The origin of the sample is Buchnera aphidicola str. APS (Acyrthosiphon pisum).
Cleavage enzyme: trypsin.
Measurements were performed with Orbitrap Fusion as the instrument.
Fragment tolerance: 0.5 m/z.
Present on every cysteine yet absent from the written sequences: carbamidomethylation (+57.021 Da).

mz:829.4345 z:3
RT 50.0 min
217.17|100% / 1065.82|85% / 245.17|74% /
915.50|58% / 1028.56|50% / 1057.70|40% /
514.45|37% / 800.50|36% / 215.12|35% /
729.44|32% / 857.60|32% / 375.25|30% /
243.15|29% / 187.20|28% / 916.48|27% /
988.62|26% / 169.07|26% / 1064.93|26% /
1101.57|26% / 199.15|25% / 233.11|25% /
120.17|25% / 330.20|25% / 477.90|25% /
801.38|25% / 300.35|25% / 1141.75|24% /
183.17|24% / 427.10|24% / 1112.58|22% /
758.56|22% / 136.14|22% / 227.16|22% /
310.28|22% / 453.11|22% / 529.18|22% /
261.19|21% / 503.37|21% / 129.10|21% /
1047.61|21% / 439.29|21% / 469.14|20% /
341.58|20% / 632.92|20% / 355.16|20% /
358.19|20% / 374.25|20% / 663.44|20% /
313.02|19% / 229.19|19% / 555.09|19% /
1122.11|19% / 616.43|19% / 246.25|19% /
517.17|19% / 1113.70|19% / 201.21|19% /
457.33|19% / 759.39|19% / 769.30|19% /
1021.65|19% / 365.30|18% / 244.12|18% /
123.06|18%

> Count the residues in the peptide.
Residue count: 21.

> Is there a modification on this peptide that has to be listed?
No reportable modification.

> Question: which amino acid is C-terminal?
It is lysine (K).

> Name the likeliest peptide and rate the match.
MILPYLEKEDILIDAGNTFYK
Probability: 0.99

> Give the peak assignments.
217.17 a2; 245.17 b2; 915.50 y8; 1028.56 y9; 800.50 y7; 729.44 y6; 916.48 y8 isotope; 988.62 b8; 120.17 F immonium; 330.20 a3; 1141.75 y10; 136.14 Y immonium; 227.16 b2-H2O; 310.28 y2; 439.29 y3-H2O; 358.19 b3; 229.19 y3^2; 457.33 y3; 365.30 y6^2

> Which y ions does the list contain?
y2, y3, y6, y7, y8, y9 and y10.

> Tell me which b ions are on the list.
b2, b3 and b8.